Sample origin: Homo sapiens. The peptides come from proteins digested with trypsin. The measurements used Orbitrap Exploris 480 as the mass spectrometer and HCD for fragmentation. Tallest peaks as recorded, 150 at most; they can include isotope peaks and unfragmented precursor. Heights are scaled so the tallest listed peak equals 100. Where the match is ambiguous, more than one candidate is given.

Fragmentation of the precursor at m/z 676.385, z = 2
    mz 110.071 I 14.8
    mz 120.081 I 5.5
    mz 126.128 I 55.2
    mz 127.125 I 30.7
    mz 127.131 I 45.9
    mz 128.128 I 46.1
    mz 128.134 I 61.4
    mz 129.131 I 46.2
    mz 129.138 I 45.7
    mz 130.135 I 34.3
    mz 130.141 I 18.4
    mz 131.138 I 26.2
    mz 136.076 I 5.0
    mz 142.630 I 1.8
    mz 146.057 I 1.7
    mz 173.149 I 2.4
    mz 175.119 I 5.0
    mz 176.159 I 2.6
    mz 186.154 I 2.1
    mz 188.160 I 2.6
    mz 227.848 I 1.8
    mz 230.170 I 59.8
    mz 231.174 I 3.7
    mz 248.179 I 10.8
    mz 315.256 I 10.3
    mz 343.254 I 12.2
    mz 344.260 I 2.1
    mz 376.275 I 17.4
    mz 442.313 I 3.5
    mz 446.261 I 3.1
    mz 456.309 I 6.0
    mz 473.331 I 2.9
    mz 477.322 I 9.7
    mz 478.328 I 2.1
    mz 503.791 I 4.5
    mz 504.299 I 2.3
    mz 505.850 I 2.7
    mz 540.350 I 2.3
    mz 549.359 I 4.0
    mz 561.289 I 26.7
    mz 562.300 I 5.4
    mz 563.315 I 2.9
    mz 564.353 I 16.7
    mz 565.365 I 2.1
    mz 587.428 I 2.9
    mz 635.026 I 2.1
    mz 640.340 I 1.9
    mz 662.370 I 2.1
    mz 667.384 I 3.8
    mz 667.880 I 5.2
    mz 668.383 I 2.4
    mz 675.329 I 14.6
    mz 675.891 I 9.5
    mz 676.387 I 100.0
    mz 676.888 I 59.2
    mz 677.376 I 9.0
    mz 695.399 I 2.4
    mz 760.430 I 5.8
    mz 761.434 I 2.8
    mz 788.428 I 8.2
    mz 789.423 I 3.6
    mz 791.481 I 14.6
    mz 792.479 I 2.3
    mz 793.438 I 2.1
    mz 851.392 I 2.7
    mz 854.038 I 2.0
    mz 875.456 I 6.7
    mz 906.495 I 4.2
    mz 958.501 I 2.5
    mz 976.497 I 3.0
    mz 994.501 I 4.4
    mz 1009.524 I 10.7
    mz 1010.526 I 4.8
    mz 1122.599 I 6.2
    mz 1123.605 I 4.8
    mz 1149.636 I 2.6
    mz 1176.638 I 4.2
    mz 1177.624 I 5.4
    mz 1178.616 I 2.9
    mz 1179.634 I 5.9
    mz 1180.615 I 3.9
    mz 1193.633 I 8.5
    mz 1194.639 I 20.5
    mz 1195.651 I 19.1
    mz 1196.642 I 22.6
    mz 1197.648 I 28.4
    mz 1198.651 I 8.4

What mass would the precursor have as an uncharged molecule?
The neutral mass is 1350.755 Da, from (m/z − 1.00728) × 2.

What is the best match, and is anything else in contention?
(tmt)-LCDNLSTK(tmt) (99%)

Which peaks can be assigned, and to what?
126.13 -> tag reporter, 127.13 -> tag reporter, 127.13 -> tag reporter, 128.13 -> tag reporter, 128.13 -> tag reporter, 129.13 -> tag reporter, 129.14 -> tag reporter, 130.14 -> tag reporter, 130.14 -> tag reporter, 131.14 -> tag reporter, 230.17 -> whole tag, 231.17 -> whole tag iso1, 315.26 -> a1, 343.25 -> b1, 344.26 -> b1 iso1, 376.28 -> y1, 446.26 -> b2, 477.32 -> y2, 478.33 -> y2 iso1, 561.29 -> b3, 564.35 -> y3, 667.38 -> p-H2O^2, 667.88 -> p-NH3^2, 668.38 -> p-NH3^2 iso1, 676.39 -> p^2, 676.89 -> p^2 iso1, 791.48 -> y5, 792.48 -> y5 iso1, 875.46 -> b6, 976.50 -> b7, 1009.52 -> y7, 1010.53 -> y7 iso1

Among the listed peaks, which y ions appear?
y1, y2, y3, y5 and y7.